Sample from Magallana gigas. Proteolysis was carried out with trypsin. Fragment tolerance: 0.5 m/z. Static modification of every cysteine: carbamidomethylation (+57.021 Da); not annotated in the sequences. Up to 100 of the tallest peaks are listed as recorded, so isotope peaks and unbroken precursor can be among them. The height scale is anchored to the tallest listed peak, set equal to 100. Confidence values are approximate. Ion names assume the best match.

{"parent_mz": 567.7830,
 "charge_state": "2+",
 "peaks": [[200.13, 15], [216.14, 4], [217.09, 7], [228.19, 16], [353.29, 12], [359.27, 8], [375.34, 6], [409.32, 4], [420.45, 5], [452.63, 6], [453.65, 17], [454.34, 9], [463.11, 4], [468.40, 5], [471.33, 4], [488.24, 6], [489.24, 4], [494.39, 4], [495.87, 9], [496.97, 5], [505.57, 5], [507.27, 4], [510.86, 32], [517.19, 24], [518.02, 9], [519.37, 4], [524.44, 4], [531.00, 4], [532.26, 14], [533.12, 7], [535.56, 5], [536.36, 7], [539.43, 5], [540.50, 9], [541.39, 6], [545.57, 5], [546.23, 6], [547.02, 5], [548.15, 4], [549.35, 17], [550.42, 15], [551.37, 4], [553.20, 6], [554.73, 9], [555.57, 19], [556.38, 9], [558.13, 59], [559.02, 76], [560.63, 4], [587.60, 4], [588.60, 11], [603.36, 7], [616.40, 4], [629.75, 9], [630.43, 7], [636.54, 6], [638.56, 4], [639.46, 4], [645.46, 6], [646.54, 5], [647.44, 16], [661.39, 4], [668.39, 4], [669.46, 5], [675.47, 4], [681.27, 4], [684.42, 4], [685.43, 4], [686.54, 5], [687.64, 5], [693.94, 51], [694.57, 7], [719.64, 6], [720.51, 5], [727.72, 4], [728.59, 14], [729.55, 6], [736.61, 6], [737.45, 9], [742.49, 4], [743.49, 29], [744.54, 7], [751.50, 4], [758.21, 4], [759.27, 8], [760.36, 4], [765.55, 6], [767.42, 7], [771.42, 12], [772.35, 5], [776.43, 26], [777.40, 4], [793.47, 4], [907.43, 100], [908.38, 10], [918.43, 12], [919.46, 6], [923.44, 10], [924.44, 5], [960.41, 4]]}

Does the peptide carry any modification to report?
No, there is none to report.

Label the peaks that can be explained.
[(907.43, "y7"), (559.02, "precursor-18^2+"), (510.86, "y8^2+"), (776.43, "y6"), (228.19, "b2"), (647.44, "y5"), (200.13, "a2"), (532.26, "y4"), (908.38, "y7 M+1"), (454.34, "y7^2+"), (359.27, "b3"), (603.36, "b5"), (488.24, "b4"), (777.40, "y6 M+1"), (960.41, "b8")]

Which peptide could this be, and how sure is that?
1) NIMEDPFIR (prob. 0.99)

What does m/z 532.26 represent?
m/z 532.26, ion y4, the last 4 residues (PFIR), charge 1+.

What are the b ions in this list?
b2, b3, b4, b5 and b8.

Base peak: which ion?
The peak at m/z 907.43 is assigned to y7, which represents the last 7 residues (MEDPFIR), charge 1+.